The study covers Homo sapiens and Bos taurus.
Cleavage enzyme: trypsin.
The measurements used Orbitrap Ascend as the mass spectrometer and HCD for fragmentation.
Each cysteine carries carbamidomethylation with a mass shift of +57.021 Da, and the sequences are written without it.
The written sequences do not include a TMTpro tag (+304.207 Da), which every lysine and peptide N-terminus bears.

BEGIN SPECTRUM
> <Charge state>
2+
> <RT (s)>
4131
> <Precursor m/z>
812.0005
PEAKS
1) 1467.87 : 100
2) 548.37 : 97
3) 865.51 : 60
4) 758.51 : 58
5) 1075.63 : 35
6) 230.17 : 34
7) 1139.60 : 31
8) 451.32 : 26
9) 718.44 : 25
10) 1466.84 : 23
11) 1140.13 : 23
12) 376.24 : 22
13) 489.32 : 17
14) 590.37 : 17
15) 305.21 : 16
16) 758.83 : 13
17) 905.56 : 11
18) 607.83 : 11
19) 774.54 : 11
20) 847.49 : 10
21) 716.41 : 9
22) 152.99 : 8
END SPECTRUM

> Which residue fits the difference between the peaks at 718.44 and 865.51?
Measured gap 147.07 versus residue mass 147.07: a match to phenylalanine (F).

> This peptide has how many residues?
Peptide length = 9 residues.

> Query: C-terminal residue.
Lysine (K)

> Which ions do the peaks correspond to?
451.32 -> y1; 548.37 -> y2; 758.51 -> y4; 905.56 -> y5; 489.32 -> b2; 590.37 -> b3; 718.44 -> b4; 865.51 -> b5; 1075.63 -> b7; 847.49 -> b5-H2O; 305.21 -> tag ion

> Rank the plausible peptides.
1. ALTQFPLPK [secure]

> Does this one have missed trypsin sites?
None were missed.